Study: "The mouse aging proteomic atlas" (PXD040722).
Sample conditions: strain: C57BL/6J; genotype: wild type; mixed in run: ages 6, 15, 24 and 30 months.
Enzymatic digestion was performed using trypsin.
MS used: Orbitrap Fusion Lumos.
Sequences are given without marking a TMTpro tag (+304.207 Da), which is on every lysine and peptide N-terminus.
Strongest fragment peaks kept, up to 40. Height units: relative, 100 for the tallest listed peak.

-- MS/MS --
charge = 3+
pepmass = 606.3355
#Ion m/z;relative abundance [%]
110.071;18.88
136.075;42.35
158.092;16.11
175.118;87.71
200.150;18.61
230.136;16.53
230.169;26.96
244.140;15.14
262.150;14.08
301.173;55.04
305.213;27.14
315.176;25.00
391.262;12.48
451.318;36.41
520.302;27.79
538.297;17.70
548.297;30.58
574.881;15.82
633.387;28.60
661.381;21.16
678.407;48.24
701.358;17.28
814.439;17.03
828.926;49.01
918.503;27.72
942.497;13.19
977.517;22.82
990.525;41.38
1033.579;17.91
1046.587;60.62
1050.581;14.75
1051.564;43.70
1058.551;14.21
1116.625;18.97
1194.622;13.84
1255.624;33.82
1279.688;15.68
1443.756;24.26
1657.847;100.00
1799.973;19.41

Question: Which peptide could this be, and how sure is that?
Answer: TRPSEQLYYLSR
Estimated confidence: confident

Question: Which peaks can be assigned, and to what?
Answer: 136.075 -> immonium Y, 158.092 -> y1-17, 175.118 -> y1, 244.140 -> y2-18, 262.150 -> y2, 305.213 -> tag ion, 538.297 -> y4, 701.358 -> y5, 814.439 -> y6, 942.497 -> y7, 1116.625 -> b7, 1255.624 -> y10, 1279.688 -> b8